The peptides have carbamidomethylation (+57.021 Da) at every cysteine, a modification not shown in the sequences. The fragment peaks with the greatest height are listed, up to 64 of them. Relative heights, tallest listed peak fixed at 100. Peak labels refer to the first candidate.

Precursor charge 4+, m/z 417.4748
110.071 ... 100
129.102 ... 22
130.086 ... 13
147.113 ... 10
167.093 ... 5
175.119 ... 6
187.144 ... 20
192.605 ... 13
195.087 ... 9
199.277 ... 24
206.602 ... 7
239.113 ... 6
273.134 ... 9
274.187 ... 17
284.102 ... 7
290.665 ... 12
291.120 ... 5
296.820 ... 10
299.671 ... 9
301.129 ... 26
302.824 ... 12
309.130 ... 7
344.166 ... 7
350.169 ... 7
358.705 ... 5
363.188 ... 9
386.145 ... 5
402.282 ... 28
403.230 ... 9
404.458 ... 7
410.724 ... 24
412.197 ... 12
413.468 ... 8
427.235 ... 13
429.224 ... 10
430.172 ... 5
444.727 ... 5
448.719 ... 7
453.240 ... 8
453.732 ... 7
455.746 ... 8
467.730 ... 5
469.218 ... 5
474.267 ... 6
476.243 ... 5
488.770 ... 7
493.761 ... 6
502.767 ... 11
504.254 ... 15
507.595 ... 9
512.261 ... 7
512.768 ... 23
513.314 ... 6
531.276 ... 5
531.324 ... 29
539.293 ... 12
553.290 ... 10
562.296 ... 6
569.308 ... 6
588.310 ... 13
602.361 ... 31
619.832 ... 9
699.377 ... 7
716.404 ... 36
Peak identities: 147.113 y1 | 402.282 y3 | 531.324 y4 | 602.361 y5 | 716.404 y6 | 358.705 y6^2 | 427.235 y7^2 | 455.746 y8^2 | 512.768 y9^2 | 569.308 y10^2 | 619.832 y11^2 | 429.224 b3 | 476.243 b8^2 | 507.595 b13^3 | 129.102 y1-H2O | 130.086 y1-NH3 | 513.314 y4-H2O | 699.377 y6-NH3 | 504.254 y9-NH3^2 | 412.197 b3-NH3 | 206.602 b3-NH3^2 | 512.261 b4-H2O | 467.730 b8-NH3^2 | 167.093 int GH-CO | 195.087 int GH | 239.113 int HT | 273.134 int YH-CO | 301.129 int YH | 309.130 int NGH | 110.071 imm(H)
Top candidate: KYHTINGHNAEVRK [0.99]
Theoretical neutral mass: 1665.8699 Da
Intensity explained: 60%
Cleavages seen: 10 of 13
Organism: Homo sapiens

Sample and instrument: Organism: Homo sapiens. The sample: strain: HEK293; material: cells; method: SILAC labelling; fraction: 03. Fragmentation used: HCD.